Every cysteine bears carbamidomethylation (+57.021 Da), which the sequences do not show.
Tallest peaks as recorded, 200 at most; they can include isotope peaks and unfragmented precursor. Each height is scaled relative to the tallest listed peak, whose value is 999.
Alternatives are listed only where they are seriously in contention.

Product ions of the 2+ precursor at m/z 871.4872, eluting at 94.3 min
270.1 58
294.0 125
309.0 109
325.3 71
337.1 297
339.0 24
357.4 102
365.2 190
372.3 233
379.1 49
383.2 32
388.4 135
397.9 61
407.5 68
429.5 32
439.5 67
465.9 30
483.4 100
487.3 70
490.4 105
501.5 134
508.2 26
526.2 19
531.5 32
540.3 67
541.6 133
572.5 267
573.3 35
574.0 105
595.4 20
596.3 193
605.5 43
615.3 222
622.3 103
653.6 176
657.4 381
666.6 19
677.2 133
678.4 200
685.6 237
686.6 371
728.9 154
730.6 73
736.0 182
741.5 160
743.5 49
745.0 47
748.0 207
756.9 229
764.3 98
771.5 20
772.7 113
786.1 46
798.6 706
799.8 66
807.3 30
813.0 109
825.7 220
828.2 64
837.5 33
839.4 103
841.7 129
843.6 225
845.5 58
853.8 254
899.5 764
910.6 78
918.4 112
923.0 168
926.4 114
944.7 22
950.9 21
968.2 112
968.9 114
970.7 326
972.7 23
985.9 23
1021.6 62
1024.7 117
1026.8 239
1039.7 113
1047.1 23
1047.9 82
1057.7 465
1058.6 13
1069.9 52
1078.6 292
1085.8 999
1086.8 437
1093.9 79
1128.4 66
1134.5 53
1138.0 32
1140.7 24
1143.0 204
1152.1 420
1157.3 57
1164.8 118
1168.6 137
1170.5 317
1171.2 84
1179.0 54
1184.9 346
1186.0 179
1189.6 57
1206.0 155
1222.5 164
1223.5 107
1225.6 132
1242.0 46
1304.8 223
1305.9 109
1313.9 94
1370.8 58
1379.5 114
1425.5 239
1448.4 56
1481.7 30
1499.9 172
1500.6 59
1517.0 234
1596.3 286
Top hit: LEEGEVDATLLALAGLK (near certain)
Intensity explained: 40%
Source protein: Porphobilinogen deaminase (hemC, A0A8G2MTX6)
Neutral mass: 1740.960 Da
Order taken from the database: L1-E2, A14-K17
Explained peaks: 372.3 [b3+] | 388.4 [y4+] | 483.4 [y5-H2O+] | 501.5 [y5+] | 540.3 [b5-H2O+] | 572.5 [y6+] | 657.4 [b6+] | 685.6 [y7+] | 772.7 [b7+] | 798.6 [y8+] | 799.8 [y8+ iso1] | 843.6 [b8+] | 899.5 [y9+] | 926.4 [b9-H2O+] | 944.7 [b9+] | 970.7 [y10+] | 1039.7 [b10-H2O+] | 1057.7 [b10+] | 1058.6 [b10+ iso1] | 1085.8 [y11+] | 1086.8 [y11+ iso1] | 1170.5 [b11+] | 1184.9 [y12+] | 1186.0 [y12+ iso1] | 1313.9 [y13+] | 1499.9 [y15+]

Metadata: The digesting enzyme was trypsin. Fragmentation by CID; spectra measured on LTQ Orbitrap. Fragment tolerance: 0.5 m/z.